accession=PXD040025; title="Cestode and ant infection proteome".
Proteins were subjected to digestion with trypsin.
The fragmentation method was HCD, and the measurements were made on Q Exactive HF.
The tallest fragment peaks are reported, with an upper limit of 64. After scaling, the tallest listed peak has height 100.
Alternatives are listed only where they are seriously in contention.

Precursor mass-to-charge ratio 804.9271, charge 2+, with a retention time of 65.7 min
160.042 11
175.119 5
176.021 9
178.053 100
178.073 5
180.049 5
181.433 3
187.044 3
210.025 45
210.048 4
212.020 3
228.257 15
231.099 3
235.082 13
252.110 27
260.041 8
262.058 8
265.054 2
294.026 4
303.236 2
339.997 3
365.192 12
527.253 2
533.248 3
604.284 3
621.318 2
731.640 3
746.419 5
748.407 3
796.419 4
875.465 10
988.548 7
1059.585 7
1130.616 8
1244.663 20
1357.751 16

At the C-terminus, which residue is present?
Residue: arginine (R).

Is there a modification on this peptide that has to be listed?
Nope.

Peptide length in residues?
15 residues in total.

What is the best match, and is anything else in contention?
NHLNAAIENSISGIR
Posterior probability: 0.99

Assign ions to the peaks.
b2 (252.11) | y12 (1244.66) | y13 (1357.75) | b2-NH3 (235.08) | b3 (365.19) | y8 (875.47) | y11 (1130.62) | y10 (1059.59) | y9 (988.55) | y7 (746.42) | y1 (175.12) | p-NH3 2+ (796.42) | b6-NH3 (604.28) | b5-NH3 (533.25) | b6 (621.32)

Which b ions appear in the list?
b2, b3 and b6.

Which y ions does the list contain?
y1, y7, y8, y9, y10, y11, y12 and y13.